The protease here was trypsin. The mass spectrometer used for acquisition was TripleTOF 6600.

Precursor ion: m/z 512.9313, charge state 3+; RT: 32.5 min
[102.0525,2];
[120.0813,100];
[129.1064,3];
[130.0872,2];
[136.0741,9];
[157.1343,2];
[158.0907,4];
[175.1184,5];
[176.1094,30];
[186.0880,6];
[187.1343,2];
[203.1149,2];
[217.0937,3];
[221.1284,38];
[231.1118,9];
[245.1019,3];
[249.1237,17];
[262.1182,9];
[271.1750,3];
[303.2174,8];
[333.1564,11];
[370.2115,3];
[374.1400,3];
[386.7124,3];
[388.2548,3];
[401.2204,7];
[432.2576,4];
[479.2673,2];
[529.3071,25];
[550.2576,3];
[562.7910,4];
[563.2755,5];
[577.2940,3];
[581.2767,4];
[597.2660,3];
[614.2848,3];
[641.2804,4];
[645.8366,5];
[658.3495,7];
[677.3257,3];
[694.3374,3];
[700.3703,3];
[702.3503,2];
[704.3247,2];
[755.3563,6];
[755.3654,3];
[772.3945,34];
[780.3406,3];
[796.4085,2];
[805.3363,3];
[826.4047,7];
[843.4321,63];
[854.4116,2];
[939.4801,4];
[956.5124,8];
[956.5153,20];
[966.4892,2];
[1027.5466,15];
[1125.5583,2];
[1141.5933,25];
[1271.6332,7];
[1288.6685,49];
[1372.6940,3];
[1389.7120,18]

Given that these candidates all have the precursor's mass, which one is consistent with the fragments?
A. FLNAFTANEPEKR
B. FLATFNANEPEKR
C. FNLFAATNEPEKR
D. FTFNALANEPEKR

Answer: D, FTFNALANEPEKR.

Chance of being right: 99%
Interpreted peaks: Imm-F at 120.0813, y1-NH3 at 158.0907, y1 at 175.1184, int. NA at 186.0880, a2 at 221.1284, b2-H2O at 231.1118, b2 at 249.1237, int. FN at 262.1182, y2 at 303.2174, int. FNA at 333.1564, int. NALA at 370.2115, y3 at 432.2576, y4 at 529.3071, y10-NH3++ at 562.7910, b5 at 581.2767, y5 at 658.3495, b6-NH3 at 677.3257, y6-NH3 at 755.3654, y6 at 772.3945, y7-NH3 at 826.4047, y7 at 843.4321, y8-NH3 at 939.4801, y8 at 956.5153, y9 at 1027.5466, y10 at 1141.5933, y11-NH3 at 1271.6332, y11 at 1288.6685, y12-NH3 at 1372.6940, y12 at 1389.7120